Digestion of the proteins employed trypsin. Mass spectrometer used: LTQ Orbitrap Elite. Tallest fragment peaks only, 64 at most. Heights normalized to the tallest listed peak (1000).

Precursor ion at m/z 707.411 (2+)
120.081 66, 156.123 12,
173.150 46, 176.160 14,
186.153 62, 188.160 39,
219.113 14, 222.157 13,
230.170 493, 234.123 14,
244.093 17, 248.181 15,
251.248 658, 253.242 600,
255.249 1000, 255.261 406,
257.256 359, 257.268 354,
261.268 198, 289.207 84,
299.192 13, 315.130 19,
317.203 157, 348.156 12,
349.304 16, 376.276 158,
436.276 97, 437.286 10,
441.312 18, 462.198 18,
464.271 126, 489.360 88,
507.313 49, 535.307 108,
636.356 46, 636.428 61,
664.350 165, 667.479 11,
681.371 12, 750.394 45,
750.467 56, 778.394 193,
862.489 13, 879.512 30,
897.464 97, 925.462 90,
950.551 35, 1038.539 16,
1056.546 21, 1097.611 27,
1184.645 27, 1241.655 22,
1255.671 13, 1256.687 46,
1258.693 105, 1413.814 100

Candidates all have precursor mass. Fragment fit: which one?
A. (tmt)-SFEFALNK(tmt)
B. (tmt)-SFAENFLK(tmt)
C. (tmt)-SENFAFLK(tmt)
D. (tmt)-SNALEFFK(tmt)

Best fit: B
Matched b and y ions stand at 6 for A, 14 for B, 8 for C and 4 for D.

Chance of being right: 99%
Annotation: 120.081 = imm(F) | 230.170 = intact tag | 289.207 = a1 | 315.130 = internal AEN | 317.203 = b1 | 348.156 = internal FAE | 376.276 = y1 | 436.276 = a2 | 462.198 = internal FAEN | 464.271 = b2 | 489.360 = y2 | 507.313 = a3 | 535.307 = b3 | 636.356 = a4 | 636.428 = y3 | 664.350 = b4 | 750.394 = a5 | 750.467 = y4 | 778.394 = b5 | 862.489 = y5-NH3 | 879.512 = y5 | 897.464 = a6 | 925.462 = b6 | 950.551 = y6 | 1038.539 = b7 | 1097.611 = y7 | 1413.814 = p